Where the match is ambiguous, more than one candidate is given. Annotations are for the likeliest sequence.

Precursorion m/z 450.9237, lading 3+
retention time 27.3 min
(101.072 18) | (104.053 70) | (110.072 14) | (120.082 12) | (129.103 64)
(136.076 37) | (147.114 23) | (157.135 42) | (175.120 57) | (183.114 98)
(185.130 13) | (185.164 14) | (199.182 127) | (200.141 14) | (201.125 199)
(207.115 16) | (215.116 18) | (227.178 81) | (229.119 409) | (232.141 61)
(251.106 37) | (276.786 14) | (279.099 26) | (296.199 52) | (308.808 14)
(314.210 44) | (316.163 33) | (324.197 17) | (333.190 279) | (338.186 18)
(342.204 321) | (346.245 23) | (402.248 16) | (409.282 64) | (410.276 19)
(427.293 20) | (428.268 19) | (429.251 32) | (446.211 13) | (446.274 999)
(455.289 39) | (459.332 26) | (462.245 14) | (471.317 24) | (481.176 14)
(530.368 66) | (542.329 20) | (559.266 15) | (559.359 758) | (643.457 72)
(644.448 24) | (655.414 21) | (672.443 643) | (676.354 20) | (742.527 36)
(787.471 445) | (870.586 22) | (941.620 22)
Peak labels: 147.114 y1, 346.245 y3, 459.332 y4, 530.368 y5, 643.457 y6, 742.527 y7, 870.586 y8, 941.620 y9, 471.317 y9(2+), 481.176 b4, 129.103 y1-H2O, 101.072 immonium Q, 104.053 immonium M, 136.076 immonium Y
ID: MDYAQVLALAKK - very likely
Theoretical neutral mass: 1349.7377 Da
Mass error: +8.5 ppm
Share of listed intensity explained: 9%
Bond coverage: 8 of 11
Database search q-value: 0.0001
Order not fixed by the main ion series: M1-Y3, A10-K11
Probably co-isolated: LDLLLTGR [z=2] - 175.120 y1, 229.119 b2, 232.141 y2, 333.190 y3, 342.204 b3, 446.274 y4, 455.289 b4, 559.359 y5, 672.443 y6, 787.471 y7

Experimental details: Taxon: Acididesulfobacillus acetoxydans. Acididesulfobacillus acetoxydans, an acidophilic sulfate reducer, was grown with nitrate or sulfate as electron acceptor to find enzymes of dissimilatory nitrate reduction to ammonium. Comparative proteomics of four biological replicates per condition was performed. The sample: strain: DSM 29876; material: cells; medium: anoxic basal medium with glycerol and yeast extract; time: mid-exponential phase; treatment: nitrate as electron acceptor (20 mM nitrate). Peptides were generated by digestion with trypsin. Spectra were recorded on Orbitrap Exploris 480 using HCD fragmentation.